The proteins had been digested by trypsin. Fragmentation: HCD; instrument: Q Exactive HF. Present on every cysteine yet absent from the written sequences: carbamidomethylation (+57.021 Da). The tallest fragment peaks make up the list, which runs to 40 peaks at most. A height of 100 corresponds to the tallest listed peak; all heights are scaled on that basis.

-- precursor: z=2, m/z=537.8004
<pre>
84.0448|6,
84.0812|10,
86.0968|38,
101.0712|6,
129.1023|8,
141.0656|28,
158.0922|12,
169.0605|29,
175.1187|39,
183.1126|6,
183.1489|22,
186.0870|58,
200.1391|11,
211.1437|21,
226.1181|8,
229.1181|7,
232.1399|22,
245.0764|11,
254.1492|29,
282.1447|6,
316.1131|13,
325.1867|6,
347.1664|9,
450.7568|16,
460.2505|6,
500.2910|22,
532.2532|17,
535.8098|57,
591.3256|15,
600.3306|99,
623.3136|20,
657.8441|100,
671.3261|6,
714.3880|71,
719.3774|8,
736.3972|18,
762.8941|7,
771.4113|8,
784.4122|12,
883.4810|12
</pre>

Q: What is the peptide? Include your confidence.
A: GAPLIYIN[+0.9840]GR
Probability correct: 99%
Next best: none found

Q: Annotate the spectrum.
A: 86.10 is immonium L/I, 101.07 is a2+, 158.09 is y1-NH3+, 175.12 is y1+, 226.12 is b3+, 232.14 is y2+, 347.17 is y3+, 460.25 is y4+, 623.31 is y5+, 719.38 is y6-NH3+, 736.40 is y6+

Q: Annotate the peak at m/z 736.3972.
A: The ion y6+ accounts for m/z 736.3972: the last 6 residues (IYINGR), charge 1+.

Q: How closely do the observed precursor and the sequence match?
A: The m/z should be 537.8007 in theory, so the error is -0.6 ppm.